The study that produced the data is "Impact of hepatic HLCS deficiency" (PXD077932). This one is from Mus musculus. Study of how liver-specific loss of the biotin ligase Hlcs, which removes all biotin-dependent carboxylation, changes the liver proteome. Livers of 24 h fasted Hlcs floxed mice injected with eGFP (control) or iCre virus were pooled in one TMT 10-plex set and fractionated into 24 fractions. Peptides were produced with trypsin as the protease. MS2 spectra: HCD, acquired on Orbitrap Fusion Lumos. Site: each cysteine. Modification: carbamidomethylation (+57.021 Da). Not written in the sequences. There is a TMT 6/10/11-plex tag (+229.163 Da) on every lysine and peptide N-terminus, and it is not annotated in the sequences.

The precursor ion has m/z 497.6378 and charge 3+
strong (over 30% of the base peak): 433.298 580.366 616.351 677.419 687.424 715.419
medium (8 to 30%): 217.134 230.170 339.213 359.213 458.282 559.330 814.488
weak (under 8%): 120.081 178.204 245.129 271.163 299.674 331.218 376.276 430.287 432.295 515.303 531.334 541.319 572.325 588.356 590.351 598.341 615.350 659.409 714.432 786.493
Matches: {"EVTGVVPFGK": "99%"}
Theoretical neutral mass: 1489.8910 Da | Protein: Sterol 26-hydroxylase, mitochondrial (Cyp27a1, Q9DBG1) | Species: Mus musculus | Measured neutral mass: 1489.892 Da | Residues the ladder does not order: none
What each peak is:
120.081	F immonium
217.134	int PF-28
230.170	whole tag
245.129	int PF
331.218	a1
339.213	y4^2
359.213	b1
376.276	y1
430.287	a2
433.298	y2
458.282	b2
531.334	a3
541.319	b3-18
559.330	b3
580.366	y3
588.356	a4
598.341	b4-18
616.351	b4
659.409	y4-18
677.419	y4
687.424	a5
715.419	b5
786.493	a6
814.488	b6